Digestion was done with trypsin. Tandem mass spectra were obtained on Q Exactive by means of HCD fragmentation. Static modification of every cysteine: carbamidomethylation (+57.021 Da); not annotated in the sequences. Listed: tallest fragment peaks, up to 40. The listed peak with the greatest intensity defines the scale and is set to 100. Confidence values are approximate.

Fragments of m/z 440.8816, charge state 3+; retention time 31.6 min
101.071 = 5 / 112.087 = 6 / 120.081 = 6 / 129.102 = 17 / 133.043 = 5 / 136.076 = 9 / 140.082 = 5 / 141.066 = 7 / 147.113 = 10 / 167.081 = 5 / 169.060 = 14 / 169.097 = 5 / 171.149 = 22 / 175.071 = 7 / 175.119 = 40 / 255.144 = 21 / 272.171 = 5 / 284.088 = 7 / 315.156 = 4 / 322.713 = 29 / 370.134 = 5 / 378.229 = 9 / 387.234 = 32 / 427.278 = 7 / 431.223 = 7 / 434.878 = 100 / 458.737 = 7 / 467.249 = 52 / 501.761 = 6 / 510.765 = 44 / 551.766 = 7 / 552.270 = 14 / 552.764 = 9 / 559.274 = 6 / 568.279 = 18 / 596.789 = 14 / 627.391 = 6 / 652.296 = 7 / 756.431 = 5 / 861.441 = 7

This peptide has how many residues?
11 residues in total.

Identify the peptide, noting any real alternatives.
QGDSCESIIRR [high, 99%]

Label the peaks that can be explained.
101.071 a1; 112.087 R-NH3 immonium; 133.043 C(cam) immonium; 169.060 b2-NH3; 175.119 y1; 284.088 b3-NH3; 322.713 y5(2+); 370.134 b4-H2O; 378.229 y6-H2O(2+); 387.234 y6(2+); 427.278 y3-NH3; 434.878 precursor-H2O(3+); 458.737 y7-NH3(2+); 467.249 y7(2+); 501.761 y8-H2O(2+); 510.765 y8(2+); 559.274 y9-H2O(2+); 568.279 y9(2+); 596.789 y10(2+); 627.391 y5-NH3; 756.431 y6-NH3

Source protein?
Leucine--tRNA ligase, cytoplasmic (Lars1, Q8BMJ2), residues 1091 to 1101.

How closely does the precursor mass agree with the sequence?
Theoretical m/z = 440.8823, thus error = -1.7 ppm.

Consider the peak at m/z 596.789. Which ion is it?
The annotation at m/z 596.789 is y10(2+), which stands for the last 10 residues (GDSCESIIRR), charge 2+.

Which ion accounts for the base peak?
The signal at m/z 434.878 is annotated precursor-H2O(3+): the whole peptide after loss of water.